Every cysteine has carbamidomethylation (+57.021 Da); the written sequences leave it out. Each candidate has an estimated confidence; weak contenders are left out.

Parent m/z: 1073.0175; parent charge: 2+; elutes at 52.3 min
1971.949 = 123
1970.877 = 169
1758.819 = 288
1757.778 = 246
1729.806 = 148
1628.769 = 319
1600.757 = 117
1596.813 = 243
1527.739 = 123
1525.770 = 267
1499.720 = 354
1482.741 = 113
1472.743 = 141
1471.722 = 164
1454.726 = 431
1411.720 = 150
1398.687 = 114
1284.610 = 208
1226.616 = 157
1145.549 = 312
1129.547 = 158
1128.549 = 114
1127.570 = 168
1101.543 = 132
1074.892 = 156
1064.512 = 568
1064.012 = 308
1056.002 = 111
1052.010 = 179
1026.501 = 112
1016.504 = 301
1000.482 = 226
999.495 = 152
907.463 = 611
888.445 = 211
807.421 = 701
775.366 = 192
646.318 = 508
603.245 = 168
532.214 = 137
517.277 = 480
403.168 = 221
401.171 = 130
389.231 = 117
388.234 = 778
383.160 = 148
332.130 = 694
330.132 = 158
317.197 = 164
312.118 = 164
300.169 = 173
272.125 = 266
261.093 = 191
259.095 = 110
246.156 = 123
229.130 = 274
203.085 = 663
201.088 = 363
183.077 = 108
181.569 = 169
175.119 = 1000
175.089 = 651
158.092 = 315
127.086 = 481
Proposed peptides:
* AMEAEAAGLREQLEEEAAAR, probability 99%
Formula: C87H145N27O34S
Calculated mass: 2144.0168 Da
Precursor mass error: +1.7 ppm
Intensity explained: 81%
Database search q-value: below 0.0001
Protein: Myosin-14 (MYH14, Q7Z406)
Position in protein: 1357-1376
Organism: Homo sapiens
Measured neutral mass: 2144.020 Da
Marked peaks:
y1-NH3 158.092
a2 175.089
y1 175.119
internal EA-H2O 183.077
internal EA 201.088
b2 203.085
y2-NH3 229.130
y2 246.156
internal EE 259.095
internal ME 261.093
internal AEA 272.125
y3-NH3 300.169
internal EAE-H2O 312.118
y3 317.197
internal EAE 330.132
b3 332.130
y4 388.234
internal EAEA 401.171
b4 403.168
y5 517.277
b5 532.214
b6 603.245
y6 646.318
y7 775.366
y15^2+ 807.421
y8 888.445
y17^2+ 907.463
b10 1000.482
y9 1016.504
p-H2O^2+ 1064.012
p-NH3^2+ 1064.512
a11 1101.543
b11 1129.547
y10 1145.549
y11-NH3 1284.610
y13-NH3 1454.726
y13 1471.722
b14 1499.720
y14-NH3 1525.770
y15-NH3 1596.813
b15 1628.769
a16 1729.806
b16 1757.778
b19 1970.877

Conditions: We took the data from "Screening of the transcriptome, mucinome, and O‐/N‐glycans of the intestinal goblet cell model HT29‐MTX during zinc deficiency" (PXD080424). The origin of the sample is Homo sapiens. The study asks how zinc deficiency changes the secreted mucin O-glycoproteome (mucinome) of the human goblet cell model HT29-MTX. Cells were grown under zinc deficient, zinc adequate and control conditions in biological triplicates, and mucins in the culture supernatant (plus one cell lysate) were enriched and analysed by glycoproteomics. The protein sample was treated with trypsin for digestion. Instrument: Orbitrap Eclipse; fragmentation: HCD.